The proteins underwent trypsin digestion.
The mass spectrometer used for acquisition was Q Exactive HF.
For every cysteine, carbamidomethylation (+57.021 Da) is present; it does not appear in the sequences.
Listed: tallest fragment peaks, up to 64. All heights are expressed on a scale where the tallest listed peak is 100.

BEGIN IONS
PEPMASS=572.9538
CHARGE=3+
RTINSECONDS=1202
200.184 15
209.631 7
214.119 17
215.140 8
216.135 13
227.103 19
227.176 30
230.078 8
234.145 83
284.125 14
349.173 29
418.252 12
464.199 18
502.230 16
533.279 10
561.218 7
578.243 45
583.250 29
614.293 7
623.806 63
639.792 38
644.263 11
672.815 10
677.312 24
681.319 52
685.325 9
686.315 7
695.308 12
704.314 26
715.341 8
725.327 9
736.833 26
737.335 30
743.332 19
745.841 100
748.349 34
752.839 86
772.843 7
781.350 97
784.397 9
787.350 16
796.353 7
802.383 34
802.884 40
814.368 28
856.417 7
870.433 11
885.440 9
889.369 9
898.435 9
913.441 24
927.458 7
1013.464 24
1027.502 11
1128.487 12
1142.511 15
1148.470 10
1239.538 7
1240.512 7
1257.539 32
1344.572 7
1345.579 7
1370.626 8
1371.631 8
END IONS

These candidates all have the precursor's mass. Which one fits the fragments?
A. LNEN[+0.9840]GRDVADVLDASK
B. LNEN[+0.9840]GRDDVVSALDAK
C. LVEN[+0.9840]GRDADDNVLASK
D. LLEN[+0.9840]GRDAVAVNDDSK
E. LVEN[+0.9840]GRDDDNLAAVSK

Best fit: D
Ion matches (b and y): 3 for A, 2 for B, 4 for C, 12 for D and 3 for E.

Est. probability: 99%
Ion assignments:
m/z 745.841: y14++
m/z 234.145: y2
m/z 623.806: y12++
m/z 681.319: y13++
m/z 578.243: y5
m/z 802.884: y15++ M+1
m/z 802.383: y15++
m/z 748.349: y7
m/z 737.335: y14-NH3++
m/z 227.176: b2
m/z 349.173: y3
m/z 736.833: y14-H2O++
m/z 677.312: y6
m/z 464.199: y4
m/z 214.119: internal VN
m/z 216.135: y2-H2O
m/z 870.433: b8
m/z 230.078: internal ND
m/z 561.218: y5-NH3